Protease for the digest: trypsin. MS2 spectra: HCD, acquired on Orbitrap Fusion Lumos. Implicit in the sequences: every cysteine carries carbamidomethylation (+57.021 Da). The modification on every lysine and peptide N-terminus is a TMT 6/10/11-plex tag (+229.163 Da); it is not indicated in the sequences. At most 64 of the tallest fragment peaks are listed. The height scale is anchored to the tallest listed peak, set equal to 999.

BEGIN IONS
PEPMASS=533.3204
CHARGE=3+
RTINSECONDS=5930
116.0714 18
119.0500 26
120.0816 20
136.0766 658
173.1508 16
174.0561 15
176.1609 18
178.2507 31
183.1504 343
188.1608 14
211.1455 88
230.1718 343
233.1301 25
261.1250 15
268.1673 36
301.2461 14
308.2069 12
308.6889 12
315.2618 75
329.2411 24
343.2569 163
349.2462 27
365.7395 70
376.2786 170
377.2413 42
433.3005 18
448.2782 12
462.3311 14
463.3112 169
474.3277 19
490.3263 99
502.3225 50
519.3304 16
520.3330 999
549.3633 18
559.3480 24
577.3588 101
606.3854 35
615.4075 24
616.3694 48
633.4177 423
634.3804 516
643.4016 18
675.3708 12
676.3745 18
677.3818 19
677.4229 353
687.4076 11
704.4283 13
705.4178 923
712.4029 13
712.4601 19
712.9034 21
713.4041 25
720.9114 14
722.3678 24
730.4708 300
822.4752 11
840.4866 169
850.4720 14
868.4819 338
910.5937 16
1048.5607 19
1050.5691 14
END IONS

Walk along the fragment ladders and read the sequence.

Given a precursor m/z of 533.3204 and a charge of 3+, the neutral mass equals 1596.939 Da.

y ions, from the C-terminus, starting at water plus a proton (19.018):
y1 376.2786: +357.2608 = K(+229.16)
y2 463.3112: +87.0326 = S
y3 520.3330: +57.0218 = G
y4 633.4177: +113.0847 = L/I
y5 730.4708: +97.0531 = P
End of the y ladder to MH+: 867.48 = a gap, left open

Series: b; read from: N-terminus; start: a proton (1.007):
b1 343.2569: +342.2496 = L/I with the terminal +229.16
b2 490.3263: +147.0694 = F
b3 577.3588: +87.0325 = S
b4 634.3804: +57.0216 = G
b5 705.4178: +71.0374 = A
b6 868.4819: +163.0641 = Y

So the match is IFSGAYPLGSK, and its mass works out to 1596.928 Da. Caveat: nothing in these steps tells L from I.

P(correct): 99%
Peak assignments: 120.0816 (imm. F), 136.0766 (imm. Y), 183.1504 (internal PL-CO), 211.1455 (internal PL), 230.1718 (whole tag), 233.1301 (internal YP-CO), 261.1250 (internal YP), 268.1673 (internal PLG), 308.2069 (y4-H2O++), 315.2618 (a1), 343.2569 (b1), 365.7395 (y5++), 376.2786 (y1), 462.3311 (a2), 463.3112 (y2), 490.3263 (b2), 502.3225 (y3-H2O), 520.3330 (y3), 549.3633 (a3), 559.3480 (b3-H2O), 577.3588 (b3), 606.3854 (a4), 615.4075 (y4-H2O), 616.3694 (b4-H2O), 633.4177 (y4), 634.3804 (b4), 677.4229 (a5), 687.4076 (b5-H2O), 705.4178 (b5), 712.4601 (y5-H2O), 730.4708 (y5), 840.4866 (a6), 850.4720 (b6-H2O), 868.4819 (b6)